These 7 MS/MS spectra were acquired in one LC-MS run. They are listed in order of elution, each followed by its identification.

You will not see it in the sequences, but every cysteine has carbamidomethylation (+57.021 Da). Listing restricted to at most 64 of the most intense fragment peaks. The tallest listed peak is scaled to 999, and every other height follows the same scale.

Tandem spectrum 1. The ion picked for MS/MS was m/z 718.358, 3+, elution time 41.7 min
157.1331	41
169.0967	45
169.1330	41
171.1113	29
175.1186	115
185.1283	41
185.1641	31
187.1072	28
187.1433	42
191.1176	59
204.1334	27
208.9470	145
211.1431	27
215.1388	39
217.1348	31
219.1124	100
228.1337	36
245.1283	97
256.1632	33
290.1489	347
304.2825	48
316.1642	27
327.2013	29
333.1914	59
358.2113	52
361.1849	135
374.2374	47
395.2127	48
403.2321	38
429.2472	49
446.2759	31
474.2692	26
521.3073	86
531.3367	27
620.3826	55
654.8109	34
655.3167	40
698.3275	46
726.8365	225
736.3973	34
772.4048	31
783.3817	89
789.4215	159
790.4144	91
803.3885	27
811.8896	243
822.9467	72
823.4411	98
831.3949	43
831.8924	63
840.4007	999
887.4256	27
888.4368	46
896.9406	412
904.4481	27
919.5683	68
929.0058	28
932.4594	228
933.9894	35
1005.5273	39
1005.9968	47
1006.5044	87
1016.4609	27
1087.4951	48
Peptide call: AAFALGGLGSGFAEDEETVRR
Chance of being right: 99%
Share of listed intensity explained: 73%; Bond coverage: 13 of 20; Source protein: Carbamoylphosphate synthetase (TGGT1_215260, S7UPU1); Organism: Toxoplasma gondii; Order taken from the database: G11-E14, T18-R20
Annotation:
157.1331	41	int AL-CO
169.0967	45	none
169.1330	41	none
171.1113	29	int LG
175.1186	115	y1
185.1283	41	int AL
185.1641	31	none
187.1072	28	none
187.1433	42	none
191.1176	59	int AF-CO
204.1334	27	none
208.9470	145	none
211.1431	27	none
215.1388	39	none
217.1348	31	none
219.1124	100	int AF
228.1337	36	int LGG
245.1283	97	none
256.1632	33	none
290.1489	347	b3
304.2825	48	none
316.1642	27	none
327.2013	29	none
333.1914	59	a4
358.2113	52	none
361.1849	135	b4
374.2374	47	none
395.2127	48	y6^2+
403.2321	38	int AFAL
429.2472	49	none
446.2759	31	a5
474.2692	26	b5
521.3073	86	none
531.3367	27	y4
620.3826	55	none
654.8109	34	y11^2+
655.3167	40	y11^2+ iso1
698.3275	46	y12^2+
726.8365	225	y13^2+
736.3973	34	none
772.4048	31	none
783.3817	89	y14^2+
789.4215	159	y6
790.4144	91	none
803.3885	27	none
811.8896	243	y15^2+
822.9467	72	none
823.4411	98	none
831.3949	43	y16-H2O^2+
831.8924	63	y16-NH3^2+
840.4007	999	y16^2+
887.4256	27	y7-NH3
888.4368	46	y17-NH3^2+
896.9406	412	y17^2+
904.4481	27	y7
919.5683	68	none
929.0058	28	none
932.4594	228	y18^2+
933.9894	35	none
1005.5273	39	none
1005.9968	47	y19^2+
1006.5044	87	y19^2+ iso1
1016.4609	27	y8-NH3
1087.4951	48	y9-NH3

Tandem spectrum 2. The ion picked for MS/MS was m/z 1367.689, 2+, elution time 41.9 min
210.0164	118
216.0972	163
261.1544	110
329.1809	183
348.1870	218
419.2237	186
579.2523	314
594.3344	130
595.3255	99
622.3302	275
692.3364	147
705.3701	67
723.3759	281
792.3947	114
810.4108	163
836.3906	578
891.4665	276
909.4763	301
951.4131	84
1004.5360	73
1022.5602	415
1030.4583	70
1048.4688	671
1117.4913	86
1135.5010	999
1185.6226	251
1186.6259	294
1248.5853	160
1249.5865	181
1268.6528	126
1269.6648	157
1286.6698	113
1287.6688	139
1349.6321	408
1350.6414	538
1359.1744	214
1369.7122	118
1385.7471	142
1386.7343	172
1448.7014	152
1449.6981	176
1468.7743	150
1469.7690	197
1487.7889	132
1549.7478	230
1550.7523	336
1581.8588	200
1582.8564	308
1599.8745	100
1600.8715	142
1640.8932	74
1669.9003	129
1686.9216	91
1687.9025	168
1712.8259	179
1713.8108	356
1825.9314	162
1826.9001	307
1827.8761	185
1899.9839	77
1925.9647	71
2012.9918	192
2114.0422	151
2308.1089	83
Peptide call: TNLVGHTSVLYTVTISPDGSLCASGGK
Chance of being right: 99%
Share of listed intensity explained: 80%; Bond coverage: 20 of 26; Source protein: Guanine nucleotide-binding protein (TGGT1_216880, A0A125YYR8); Organism: Toxoplasma gondii; Order taken from the database: T1-N2, V4-H6, G19-S20, G25-K27
Annotation:
210.0164	118	none
216.0972	163	b2
261.1544	110	y3
329.1809	183	b3
348.1870	218	y4
419.2237	186	y5
579.2523	314	y6
594.3344	130	a6
595.3255	99	none
622.3302	275	b6
692.3364	147	y7
705.3701	67	b7-H2O
723.3759	281	b7
792.3947	114	b8-H2O
810.4108	163	b8
836.3906	578	y9
891.4665	276	b9-H2O
909.4763	301	b9
951.4131	84	y10
1004.5360	73	none
1022.5602	415	b10
1030.4583	70	y11-H2O
1048.4688	671	y11
1117.4913	86	y12-H2O
1135.5010	999	y12
1185.6226	251	b11
1186.6259	294	b11 iso1
1248.5853	160	y13
1249.5865	181	y13 iso1
1268.6528	126	b12-H2O
1269.6648	157	b12-H2O iso1
1286.6698	113	b12
1287.6688	139	b12 iso1
1349.6321	408	y14
1350.6414	538	y14 iso1
1359.1744	214	prec-NH3^2+
1369.7122	118	none
1385.7471	142	b13
1386.7343	172	none
1448.7014	152	y15
1449.6981	176	y15 iso1
1468.7743	150	b14-H2O
1469.7690	197	b14-NH3
1487.7889	132	none
1549.7478	230	y16
1550.7523	336	y16 iso1
1581.8588	200	b15-H2O
1582.8564	308	b15-NH3
1599.8745	100	b15
1600.8715	142	b15 iso1
1640.8932	74	none
1669.9003	129	none
1686.9216	91	none
1687.9025	168	none
1712.8259	179	y17
1713.8108	356	none
1825.9314	162	none
1826.9001	307	none
1827.8761	185	none
1899.9839	77	none
1925.9647	71	none
2012.9918	192	none
2114.0422	151	none
2308.1089	83	none

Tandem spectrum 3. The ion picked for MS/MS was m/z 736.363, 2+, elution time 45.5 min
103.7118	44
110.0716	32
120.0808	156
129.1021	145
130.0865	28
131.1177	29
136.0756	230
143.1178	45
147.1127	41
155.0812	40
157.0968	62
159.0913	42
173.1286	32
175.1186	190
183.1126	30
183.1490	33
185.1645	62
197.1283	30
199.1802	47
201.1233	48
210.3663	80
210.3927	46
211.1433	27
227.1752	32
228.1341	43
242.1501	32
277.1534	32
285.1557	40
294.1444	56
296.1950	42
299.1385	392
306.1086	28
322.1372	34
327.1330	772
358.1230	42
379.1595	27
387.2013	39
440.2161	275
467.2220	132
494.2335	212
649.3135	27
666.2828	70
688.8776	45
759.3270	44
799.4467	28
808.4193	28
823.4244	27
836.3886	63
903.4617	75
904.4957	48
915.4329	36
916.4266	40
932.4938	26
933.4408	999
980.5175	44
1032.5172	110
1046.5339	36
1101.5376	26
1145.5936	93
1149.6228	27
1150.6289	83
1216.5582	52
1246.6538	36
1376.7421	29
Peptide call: YYIVPGIGDFGDR
Chance of being right: 99%
Share of listed intensity explained: 66%; Bond coverage: 7 of 12; Order taken from the database: G6-I7, G8-D9, F10-D12
Annotation:
103.7118	44	none
110.0716	32	none
120.0808	156	immonium F
129.1021	145	none
130.0865	28	none
131.1177	29	none
136.0756	230	immonium Y
143.1178	45	none
147.1127	41	none
155.0812	40	int PG
157.0968	62	none
159.0913	42	none
173.1286	32	none
175.1186	190	y1
183.1126	30	none
183.1490	33	none
185.1645	62	none
197.1283	30	int VP
199.1802	47	none
201.1233	48	none
210.3663	80	none
210.3927	46	none
211.1433	27	none
227.1752	32	none
228.1341	43	int GIG
242.1501	32	none
277.1534	32	int YI
285.1557	40	none
294.1444	56	none
296.1950	42	none
299.1385	392	a2
306.1086	28	none
322.1372	34	none
327.1330	772	b2
358.1230	42	none
379.1595	27	none
387.2013	39	none
440.2161	275	b3
467.2220	132	y9^2+
494.2335	212	y4
649.3135	27	none
666.2828	70	y6
688.8776	45	none
759.3270	44	none
799.4467	28	none
808.4193	28	none
823.4244	27	none
836.3886	63	y8
903.4617	75	none
904.4957	48	none
915.4329	36	y9-H2O
916.4266	40	none
932.4938	26	none
933.4408	999	y9
980.5175	44	none
1032.5172	110	y10
1046.5339	36	none
1101.5376	26	none
1145.5936	93	y11
1149.6228	27	none
1150.6289	83	none
1216.5582	52	none
1246.6538	36	none
1376.7421	29	none

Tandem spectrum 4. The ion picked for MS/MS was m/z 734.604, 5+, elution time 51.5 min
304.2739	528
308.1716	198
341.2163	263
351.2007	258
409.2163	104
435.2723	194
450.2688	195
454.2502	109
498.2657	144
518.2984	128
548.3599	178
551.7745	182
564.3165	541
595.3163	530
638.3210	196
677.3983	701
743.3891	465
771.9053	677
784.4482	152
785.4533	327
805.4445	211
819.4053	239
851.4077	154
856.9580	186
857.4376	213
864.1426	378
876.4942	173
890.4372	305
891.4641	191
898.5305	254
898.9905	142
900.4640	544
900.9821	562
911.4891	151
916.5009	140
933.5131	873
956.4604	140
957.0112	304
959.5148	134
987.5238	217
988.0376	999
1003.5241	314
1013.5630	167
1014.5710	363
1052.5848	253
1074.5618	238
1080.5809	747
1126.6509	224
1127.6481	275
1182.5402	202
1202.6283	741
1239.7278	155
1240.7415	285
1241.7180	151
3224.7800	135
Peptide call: LAHLIQEAGFPPGVVNILSGLGPSVGAALASHPHVDK
Chance of being right: 98%
Share of listed intensity explained: 55%; Bond coverage: 19 of 36; Source protein: Aldehyde dehydrogenase (TGGT1_222160, S7VZX7); Organism: Toxoplasma gondii; Order taken from the database: L1-L4, Q6-E7, P11-N16, G20-L21, P23-V25, G26-A27, S31-H32, H34-K37
Annotation:
304.2739	528	none
308.1716	198	none
341.2163	263	int NIL
351.2007	258	int PPGV
409.2163	104	int LASH
435.2723	194	b4
450.2688	195	int PPGVV
454.2502	109	none
498.2657	144	y4
518.2984	128	none
548.3599	178	b5
551.7745	182	none
564.3165	541	int PPGVVN
595.3163	530	y5
638.3210	196	none
677.3983	701	none
743.3891	465	y15^2+
771.9053	677	y16^2+
784.4482	152	none
785.4533	327	none
805.4445	211	b7
819.4053	239	y7
851.4077	154	none
856.9580	186	y18^2+
857.4376	213	none
864.1426	378	none
876.4942	173	b8
890.4372	305	y8
891.4641	191	y19-H2O^2+
898.5305	254	none
898.9905	142	none
900.4640	544	y19^2+
900.9821	562	none
911.4891	151	none
916.5009	140	b9-NH3
933.5131	873	b9
956.4604	140	none
957.0112	304	y20^2+
959.5148	134	none
987.5238	217	none
988.0376	999	none
1003.5241	314	y9
1013.5630	167	y21^2+
1014.5710	363	none
1052.5848	253	a10
1074.5618	238	y10
1080.5809	747	b10
1126.6509	224	none
1127.6481	275	none
1182.5402	202	none
1202.6283	741	y12
1239.7278	155	none
1240.7415	285	none
1241.7180	151	none
3224.7800	135	none

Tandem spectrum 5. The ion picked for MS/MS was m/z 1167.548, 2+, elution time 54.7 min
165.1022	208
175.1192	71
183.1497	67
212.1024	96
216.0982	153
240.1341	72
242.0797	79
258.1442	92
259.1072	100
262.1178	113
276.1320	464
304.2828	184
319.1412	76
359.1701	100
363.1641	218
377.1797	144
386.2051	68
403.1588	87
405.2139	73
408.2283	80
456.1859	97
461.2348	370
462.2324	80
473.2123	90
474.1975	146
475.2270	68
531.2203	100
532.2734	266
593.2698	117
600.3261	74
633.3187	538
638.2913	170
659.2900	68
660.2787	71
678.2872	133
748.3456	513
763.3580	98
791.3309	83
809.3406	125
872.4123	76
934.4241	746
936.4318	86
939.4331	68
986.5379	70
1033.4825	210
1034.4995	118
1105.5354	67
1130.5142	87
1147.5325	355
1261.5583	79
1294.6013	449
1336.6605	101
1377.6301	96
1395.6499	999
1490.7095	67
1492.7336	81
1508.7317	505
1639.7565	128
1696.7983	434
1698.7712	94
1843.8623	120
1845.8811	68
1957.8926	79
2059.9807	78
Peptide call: FQTNFGMITFNVWDTAGQEK
Chance of being right: 99%
Share of listed intensity explained: 75%; Bond coverage: 15 of 19; Source protein: GTP-binding nuclear protein (TGGT1_248340, S7V0L0); Organism: Toxoplasma gondii; Order taken from the database: F1-Q2, G17-K20
Annotation:
165.1022	208	none
175.1192	71	none
183.1497	67	none
212.1024	96	none
216.0982	153	int TN
240.1341	72	none
242.0797	79	none
258.1442	92	y2-H2O
259.1072	100	b2-NH3
262.1178	113	int NF
276.1320	464	b2
304.2828	184	none
319.1412	76	int NFG
359.1701	100	b3-H2O
363.1641	218	int TNF
377.1797	144	b3
386.2051	68	y3-H2O
403.1588	87	int WDT
405.2139	73	none
408.2283	80	none
456.1859	97	none
461.2348	370	y4
462.2324	80	int TFNV
473.2123	90	b4-H2O
474.1975	146	b4-NH3
475.2270	68	none
531.2203	100	none
532.2734	266	y5
593.2698	117	none
600.3261	74	none
633.3187	538	y6
638.2913	170	b5
659.2900	68	none
660.2787	71	none
678.2872	133	b6-NH3
748.3456	513	y7
763.3580	98	none
791.3309	83	none
809.3406	125	none
872.4123	76	none
934.4241	746	y8
936.4318	86	none
939.4331	68	b8
986.5379	70	none
1033.4825	210	y9
1034.4995	118	none
1105.5354	67	none
1130.5142	87	y10-NH3
1147.5325	355	y10
1261.5583	79	none
1294.6013	449	y11
1336.6605	101	none
1377.6301	96	y12-H2O
1395.6499	999	y12
1490.7095	67	y13-H2O
1492.7336	81	none
1508.7317	505	y13
1639.7565	128	y14
1696.7983	434	y15
1698.7712	94	none
1843.8623	120	y16
1845.8811	68	none
1957.8926	79	y17
2059.9807	78	none

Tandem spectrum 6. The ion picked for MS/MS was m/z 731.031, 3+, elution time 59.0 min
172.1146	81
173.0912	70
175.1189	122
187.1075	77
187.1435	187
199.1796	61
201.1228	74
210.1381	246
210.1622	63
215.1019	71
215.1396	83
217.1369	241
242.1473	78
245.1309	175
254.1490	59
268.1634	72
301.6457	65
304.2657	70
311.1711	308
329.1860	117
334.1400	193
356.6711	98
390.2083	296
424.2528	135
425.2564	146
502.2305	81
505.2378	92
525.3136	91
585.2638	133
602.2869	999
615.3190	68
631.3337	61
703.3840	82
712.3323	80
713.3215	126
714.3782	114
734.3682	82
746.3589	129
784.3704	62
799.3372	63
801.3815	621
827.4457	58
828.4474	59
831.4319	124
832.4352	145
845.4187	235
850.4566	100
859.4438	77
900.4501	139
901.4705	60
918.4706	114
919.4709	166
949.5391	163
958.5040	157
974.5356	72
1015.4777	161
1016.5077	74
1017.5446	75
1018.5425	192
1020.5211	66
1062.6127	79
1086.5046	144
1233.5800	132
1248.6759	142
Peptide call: MLVGMVDVIFADVAQPDQSR
Chance of being right: 99%
Share of listed intensity explained: 52%; Bond coverage: 13 of 19; Source protein: rRNA 2'-O-methyltransferase fibrillarin (TGGT1_311430, S7UTZ7); Organism: Toxoplasma gondii; Order taken from the database: M1-L2, V3-V6, A14-Q15, Q18-S19
Annotation:
172.1146	81	none
173.0912	70	none
175.1189	122	y1
187.1075	77	int VD-CO
187.1435	187	none
199.1796	61	none
201.1228	74	none
210.1381	246	none
210.1622	63	none
215.1019	71	int VD
215.1396	83	none
217.1369	241	a2
242.1473	78	none
245.1309	175	b2
254.1490	59	none
268.1634	72	none
301.6457	65	y5^2+
304.2657	70	none
311.1711	308	none
329.1860	117	none
334.1400	193	int FAD
356.6711	98	y6-H2O^2+
390.2083	296	y3
424.2528	135	none
425.2564	146	none
502.2305	81	none
505.2378	92	y4
525.3136	91	none
585.2638	133	y5-NH3
602.2869	999	y5
615.3190	68	none
631.3337	61	b6
703.3840	82	none
712.3323	80	y6-H2O
713.3215	126	y6-NH3
714.3782	114	none
734.3682	82	none
746.3589	129	b7
784.3704	62	none
799.3372	63	none
801.3815	621	y7
827.4457	58	none
828.4474	59	none
831.4319	124	none
832.4352	145	none
845.4187	235	b8
850.4566	100	none
859.4438	77	none
900.4501	139	y8
901.4705	60	none
918.4706	114	none
919.4709	166	none
949.5391	163	none
958.5040	157	b9
974.5356	72	none
1015.4777	161	y9
1016.5077	74	none
1017.5446	75	none
1018.5425	192	none
1020.5211	66	none
1062.6127	79	none
1086.5046	144	y10
1233.5800	132	y11
1248.6759	142	none

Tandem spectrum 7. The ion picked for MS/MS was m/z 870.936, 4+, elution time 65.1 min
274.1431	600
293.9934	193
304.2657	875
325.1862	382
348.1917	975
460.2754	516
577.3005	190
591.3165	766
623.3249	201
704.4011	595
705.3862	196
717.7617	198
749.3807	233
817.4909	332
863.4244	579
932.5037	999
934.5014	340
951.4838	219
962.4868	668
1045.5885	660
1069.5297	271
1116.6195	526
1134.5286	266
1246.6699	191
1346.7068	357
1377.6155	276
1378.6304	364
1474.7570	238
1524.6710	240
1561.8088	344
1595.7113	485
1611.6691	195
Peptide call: KYGLDATNVGDEGGFAPNISGATEALDLLMEAIK
Chance of being right: 99%
Share of listed intensity explained: 71%; Bond coverage: 19 of 33; Source protein: Enolase 2 (ENO2, Q9BPL7); Organism: Toxoplasma gondii; Order taken from the database: K1-D5, A6-T7, G10-D11, E12-G14, P17-I19, G21-A22, E31-K34
Annotation:
274.1431	600	none
293.9934	193	none
304.2657	875	none
325.1862	382	int PNI
348.1917	975	none
460.2754	516	y4
577.3005	190	b5
591.3165	766	y5
623.3249	201	y11^2+
704.4011	595	y6
705.3862	196	none
717.7617	198	none
749.3807	233	b7
817.4909	332	y7
863.4244	579	b8
932.5037	999	y8
934.5014	340	y18-H2O^2+
951.4838	219	none
962.4868	668	b9
1045.5885	660	y9
1069.5297	271	none
1116.6195	526	y10
1134.5286	266	b11
1246.6699	191	none
1346.7068	357	y12
1377.6155	276	b14
1378.6304	364	b14 iso1
1474.7570	238	y14
1524.6710	240	b15
1561.8088	344	y15
1595.7113	485	b16
1611.6691	195	none

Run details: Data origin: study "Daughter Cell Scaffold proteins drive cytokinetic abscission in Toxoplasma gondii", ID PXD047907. Sample organism: Toxoplasma gondii GT1. The study characterises Daughter Cell Scaffold proteins (DCS1, DCS2, PP2A-B2/DCS3) needed for cytokinetic abscission in Toxoplasma gondii tachyzoites. HA-tagged auxin-degradable strains and the parental Tir1 strain were used in anti-HA co-immunoprecipitations, with input and bound fractions analysed by mass spectrometry to find interacting partners. Conditions of this sample: material: tachyzoites. The proteins had been digested by trypsin. The mass spectrometer used for acquisition was Q Exactive.